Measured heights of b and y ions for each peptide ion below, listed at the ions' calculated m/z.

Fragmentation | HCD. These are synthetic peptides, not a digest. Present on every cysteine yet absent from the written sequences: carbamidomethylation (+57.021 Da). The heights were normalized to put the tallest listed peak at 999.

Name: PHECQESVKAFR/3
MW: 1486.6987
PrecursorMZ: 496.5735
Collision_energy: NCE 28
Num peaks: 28
175.119 70 y1
235.119 561 b2
261.163 105 y4²⁺
310.698 53 y5²⁺
322.187 35 y2
326.629 18 b5²⁺
354.214 193 y6²⁺
364.162 53 b3
391.150 35 b6²⁺
393.224 263 y3
418.735 35 y7²⁺
434.666 70 b7²⁺
482.764 35 y8²⁺
521.319 368 y4
524.192 35 b4
562.779 281 y9²⁺
583.767 18 b10²⁺
620.388 105 y5
627.301 999 y10²⁺
652.251 70 b5
695.830 544 y11²⁺
707.420 175 y6
781.293 88 b6
836.462 88 y7
868.325 70 b7
964.521 35 y8
967.394 53 b8
1124.552 18 y9

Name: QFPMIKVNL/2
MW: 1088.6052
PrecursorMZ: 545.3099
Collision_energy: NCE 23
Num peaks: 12
132.102 70 y1
246.145 50 y2
276.134 330 b2
407.746 749 y7²⁺
473.308 180 y4
479.763 40 b8²⁺
481.281 30 y8²⁺
586.392 70 y5
717.433 60 y6
814.486 999 y7
844.475 20 b7
961.554 20 y8

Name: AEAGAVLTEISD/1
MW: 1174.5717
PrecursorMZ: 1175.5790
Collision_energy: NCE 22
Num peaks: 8
499.251 170 b6
612.335 410 b7
677.335 210 y6
713.383 300 b8
776.404 60 y7
842.425 659 b9
955.509 999 b10
1042.542 320 b11

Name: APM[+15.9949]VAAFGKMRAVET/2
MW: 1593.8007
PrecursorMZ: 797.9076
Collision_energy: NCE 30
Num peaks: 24
120.066 60 y1
169.097 140 b2
316.133 270 b3
415.201 559 b4
486.238 420 b5
557.275 270 b6
575.315 110 y5
588.804 110 b11²⁺
590.811 80 y11²⁺
624.323 60 b12²⁺
640.345 150 y12²⁺
673.857 290 b13²⁺
704.344 130 b7
706.355 350 y6
713.863 190 y13²⁺
738.379 360 b14²⁺
762.389 799 y14²⁺
834.450 150 y7
891.472 699 y8
1038.540 659 y9
1109.577 839 y10
1180.614 999 y11
1279.683 320 y12
1426.718 160 y13

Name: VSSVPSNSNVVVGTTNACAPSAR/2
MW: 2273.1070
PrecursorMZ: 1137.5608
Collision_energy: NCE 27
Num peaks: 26
175.119 30 y1
187.108 20 b2
274.140 50 b3
373.208 30 b4
430.241 190 y4
501.278 70 y5
661.309 60 y6
732.346 60 y7
846.389 80 y8
872.411 10 b9
947.436 90 y9
951.460 999 y19²⁺
971.479 60 b10
1000.995 60 y20²⁺
1044.511 20 y21²⁺
1048.484 80 y10
1070.548 40 b11
1105.505 679 y11
1169.616 50 b12
1204.574 440 y12
1303.642 410 y13
1402.711 80 y14
1516.754 70 y15
1603.786 70 y16
1804.861 20 y18
1901.913 210 y19

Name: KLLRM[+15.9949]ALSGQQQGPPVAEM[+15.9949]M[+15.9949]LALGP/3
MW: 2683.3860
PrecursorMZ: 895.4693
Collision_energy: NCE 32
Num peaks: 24
116.071 769 y1
173.092 999 y2
286.176 110 y3
357.213 20 y4
365.226 40 b6²⁺
421.768 20 b7²⁺
511.371 20 b4
557.824 30 b10²⁺
621.853 70 b11²⁺
685.882 120 b12²⁺
714.393 180 b13²⁺
729.444 20 b6
762.919 70 b14²⁺
811.446 30 b15²⁺
842.528 40 b7
860.980 400 b16²⁺
896.499 410 b17²⁺
961.020 320 b18²⁺
1034.537 170 b19²⁺
1108.055 90 b20²⁺
1114.640 40 b10
1200.116 30 b22²⁺
1370.757 20 b12
1427.779 30 b13

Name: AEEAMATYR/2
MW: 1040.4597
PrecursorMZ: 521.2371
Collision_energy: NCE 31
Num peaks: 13
175.119 100 y1
201.087 959 b2
321.157 80 y5²⁺
330.130 280 b3
338.182 100 y2
401.167 110 b4
439.230 290 y3
510.267 679 y4
532.207 10 b5
641.308 669 y5
712.345 729 y6
841.387 999 y7
970.430 30 y8

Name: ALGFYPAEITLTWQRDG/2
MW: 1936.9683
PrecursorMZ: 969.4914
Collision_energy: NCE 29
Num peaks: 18
185.128 70 b2
242.150 140 b3
347.167 40 y3
389.218 120 b4
475.226 30 y4
552.282 60 b5
661.305 80 y5
693.854 190 y12²⁺
762.353 120 y6
775.386 140 y13²⁺
849.414 30 b8
875.437 70 y7
976.485 170 y8
1089.569 130 y9
1218.611 70 y10
1289.648 60 y11
1386.701 999 y12
1549.765 140 y13

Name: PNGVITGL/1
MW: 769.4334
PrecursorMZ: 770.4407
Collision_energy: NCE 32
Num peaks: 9
189.123 20 y2
212.103 180 b2
269.124 679 b3
290.171 80 y3
368.193 999 b4
403.255 40 y4
481.277 260 b5
582.325 80 b6
639.346 30 b7

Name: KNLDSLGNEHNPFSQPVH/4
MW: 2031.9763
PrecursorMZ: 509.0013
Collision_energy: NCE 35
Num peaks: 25
156.077 999 y1
176.603 30 y3²⁺
243.145 30 b2
255.145 100 y2
352.198 599 y3
406.208 20 y7²⁺
463.230 110 y8²⁺
471.256 110 b4
480.257 20 y4
518.583 20 b14³⁺
531.759 30 y9²⁺
554.773 160 b10²⁺
558.288 400 b5
567.289 270 y5
611.794 719 b11²⁺
660.321 120 b12²⁺
671.372 40 b6
681.813 110 y12²⁺
714.357 20 y6
728.394 10 b7
733.855 10 b13²⁺
811.410 80 y7
842.437 10 b8
925.453 20 y8
971.479 40 b9